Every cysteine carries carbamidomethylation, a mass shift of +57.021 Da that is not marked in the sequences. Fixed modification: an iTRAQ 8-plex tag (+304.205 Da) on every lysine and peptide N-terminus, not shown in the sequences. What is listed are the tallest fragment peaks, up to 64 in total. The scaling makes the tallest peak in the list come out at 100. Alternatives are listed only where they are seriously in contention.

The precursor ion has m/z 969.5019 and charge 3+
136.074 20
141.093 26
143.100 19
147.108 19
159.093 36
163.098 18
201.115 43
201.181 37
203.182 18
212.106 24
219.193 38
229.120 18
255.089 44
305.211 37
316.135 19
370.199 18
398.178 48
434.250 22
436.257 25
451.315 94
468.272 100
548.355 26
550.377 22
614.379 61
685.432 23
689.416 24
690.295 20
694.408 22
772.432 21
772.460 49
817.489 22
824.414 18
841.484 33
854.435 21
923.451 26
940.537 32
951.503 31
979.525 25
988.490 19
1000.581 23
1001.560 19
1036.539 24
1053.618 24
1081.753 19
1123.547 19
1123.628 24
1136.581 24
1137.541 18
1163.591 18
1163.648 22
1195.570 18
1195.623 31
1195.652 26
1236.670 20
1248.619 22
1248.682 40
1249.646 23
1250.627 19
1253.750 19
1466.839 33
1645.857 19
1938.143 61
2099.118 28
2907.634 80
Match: YPMASSLSILDTCYDLSAYK [highly likely]
Modifications: only the fixed ones | Calculated monoisotopic mass: 2905.4703 Da | Precursor mass error: +4.7 ppm | Bonds covered: 7 of 19 | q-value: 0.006
Peak labels: 468.272 b1; 451.315 y1; 614.379 y2; 772.460 y4; 305.211 whole tag; 923.451 b6-H2O; 1036.539 b7-H2O; 1000.581 y6; 685.432 y3; 854.435 b5; 136.074 immonium Y; 1236.670 b9-H2O

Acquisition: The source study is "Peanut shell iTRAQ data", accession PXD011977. This one is from Arachis hypogaea. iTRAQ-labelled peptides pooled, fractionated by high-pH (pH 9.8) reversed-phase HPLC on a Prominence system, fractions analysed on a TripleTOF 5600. The sample: run type: fraction series; material: shell; extract: high-pH reversed-phase peptide fraction; itraq channels: mixed treatment conditions. Proteolytic enzyme: trypsin. MS instrument: TripleTOF 5600.